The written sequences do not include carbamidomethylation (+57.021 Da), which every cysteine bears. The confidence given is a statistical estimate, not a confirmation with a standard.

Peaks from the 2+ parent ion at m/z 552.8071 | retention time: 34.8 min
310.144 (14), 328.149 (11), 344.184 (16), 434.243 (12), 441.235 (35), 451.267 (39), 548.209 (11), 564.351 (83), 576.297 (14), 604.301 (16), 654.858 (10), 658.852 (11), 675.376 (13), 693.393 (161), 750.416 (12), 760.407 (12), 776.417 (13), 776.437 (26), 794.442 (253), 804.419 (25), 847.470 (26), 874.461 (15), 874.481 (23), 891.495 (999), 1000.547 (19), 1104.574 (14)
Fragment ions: y7 = 891.495; y6 = 794.442; y5 = 693.393; y4 = 564.351; y3 = 451.267; internal PTEL = 441.235; y6-H2O = 776.437; internal PTELY = 604.301; internal TEL = 344.184; y7-NH3 = 874.461; y3-NH3 = 434.243; internal PTE = 328.149
First choice: NVPTELYIR, confident, 99%
Modifications: none
Chemical formula: C50H81N13O15
Error: +1.9 ppm
Intensity explained: 89%
Bonds covered: 5 of 8
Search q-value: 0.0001
Source protein: Peptidase M12A domain-containing protein (D1632_10425, A0A3M7LB54)
Location: 473-481
Observed mass: 1103.600 Da
Order not shown by the fragments: N1-V2, Y7-R9

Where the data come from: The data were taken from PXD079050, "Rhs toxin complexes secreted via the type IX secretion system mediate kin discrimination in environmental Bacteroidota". The sample originates from Chryseobacterium nematophagum. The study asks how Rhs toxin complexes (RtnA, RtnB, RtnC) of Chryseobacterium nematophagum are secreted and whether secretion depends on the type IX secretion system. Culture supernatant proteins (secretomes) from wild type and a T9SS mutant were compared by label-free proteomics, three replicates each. Experimental condition: material: culture supernatant (secreted proteins); genotype: wild type; time: overnight culture; extract: TCA precipitation. Proteins were subjected to digestion with trypsin. Instrument: timsTOF HT.